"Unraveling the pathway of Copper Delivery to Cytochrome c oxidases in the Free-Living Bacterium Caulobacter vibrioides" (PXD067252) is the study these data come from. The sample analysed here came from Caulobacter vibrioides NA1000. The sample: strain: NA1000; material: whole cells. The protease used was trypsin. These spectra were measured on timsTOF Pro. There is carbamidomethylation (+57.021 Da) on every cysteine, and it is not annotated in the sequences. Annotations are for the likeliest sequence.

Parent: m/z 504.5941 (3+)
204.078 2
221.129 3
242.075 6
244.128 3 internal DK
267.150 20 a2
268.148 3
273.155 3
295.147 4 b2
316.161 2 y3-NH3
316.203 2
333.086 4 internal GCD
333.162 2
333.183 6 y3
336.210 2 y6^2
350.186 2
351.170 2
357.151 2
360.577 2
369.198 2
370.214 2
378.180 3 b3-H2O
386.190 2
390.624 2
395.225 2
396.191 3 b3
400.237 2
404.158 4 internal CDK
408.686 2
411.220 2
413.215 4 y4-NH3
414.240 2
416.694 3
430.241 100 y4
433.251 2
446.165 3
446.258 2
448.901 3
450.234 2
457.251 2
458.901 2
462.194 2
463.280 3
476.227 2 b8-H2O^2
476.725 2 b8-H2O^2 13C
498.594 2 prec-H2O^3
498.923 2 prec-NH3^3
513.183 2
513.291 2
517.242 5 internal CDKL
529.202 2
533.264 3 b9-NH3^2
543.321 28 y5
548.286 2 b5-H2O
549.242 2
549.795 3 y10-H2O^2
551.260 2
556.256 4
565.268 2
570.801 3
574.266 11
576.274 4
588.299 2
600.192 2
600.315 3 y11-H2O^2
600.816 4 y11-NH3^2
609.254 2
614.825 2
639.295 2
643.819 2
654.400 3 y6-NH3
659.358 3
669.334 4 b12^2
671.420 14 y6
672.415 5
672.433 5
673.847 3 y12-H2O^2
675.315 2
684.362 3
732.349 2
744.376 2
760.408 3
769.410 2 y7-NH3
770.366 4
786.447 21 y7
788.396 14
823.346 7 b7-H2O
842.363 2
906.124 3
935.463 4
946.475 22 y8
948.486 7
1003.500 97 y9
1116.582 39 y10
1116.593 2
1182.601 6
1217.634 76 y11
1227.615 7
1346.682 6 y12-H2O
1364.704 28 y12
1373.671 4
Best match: FFTLGCDKLPSAR
Reliability: very high
Elemental formula: C68H106N18O19S
Theoretical neutral mass: 1510.7602 Da
Cleavages seen: 11 of 12
Precursor neutral mass: 1510.760 Da
Residues the ladder does not order: S11-A12